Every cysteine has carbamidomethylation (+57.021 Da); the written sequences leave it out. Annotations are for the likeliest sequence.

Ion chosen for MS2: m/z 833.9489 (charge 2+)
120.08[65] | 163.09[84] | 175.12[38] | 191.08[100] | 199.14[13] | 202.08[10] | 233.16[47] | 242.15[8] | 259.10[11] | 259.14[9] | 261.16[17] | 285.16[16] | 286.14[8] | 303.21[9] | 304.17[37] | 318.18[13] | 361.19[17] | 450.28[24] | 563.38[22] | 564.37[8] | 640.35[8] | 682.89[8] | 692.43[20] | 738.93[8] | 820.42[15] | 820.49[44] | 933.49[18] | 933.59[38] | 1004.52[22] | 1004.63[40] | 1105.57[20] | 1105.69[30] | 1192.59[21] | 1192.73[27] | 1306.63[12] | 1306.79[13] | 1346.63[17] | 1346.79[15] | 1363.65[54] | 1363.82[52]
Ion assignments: y1 = 175.12 | y2 = 303.21 | y3 = 450.28 | b1 = 191.08 | b2 = 304.17 | b3 = 361.19 | a1 = 163.09 | internal GNS = 259.10 | internal IGN = 285.16 | immonium F = 120.08
Proposed sequence: (carb)-FIGNSTAIQELFKR (99%)
Modifications: carbamylation on the N-terminus | Formula: C75H119N21O22 | Mass error: -0.4 ppm | Order not shown by the fragments: N4-L11

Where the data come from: The sample comes from Homo sapiens. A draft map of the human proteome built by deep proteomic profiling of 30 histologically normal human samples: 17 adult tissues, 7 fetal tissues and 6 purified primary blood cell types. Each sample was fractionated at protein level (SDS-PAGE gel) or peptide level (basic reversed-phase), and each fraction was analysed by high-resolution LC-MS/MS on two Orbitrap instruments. For these spectra the fragmentation method was HCD.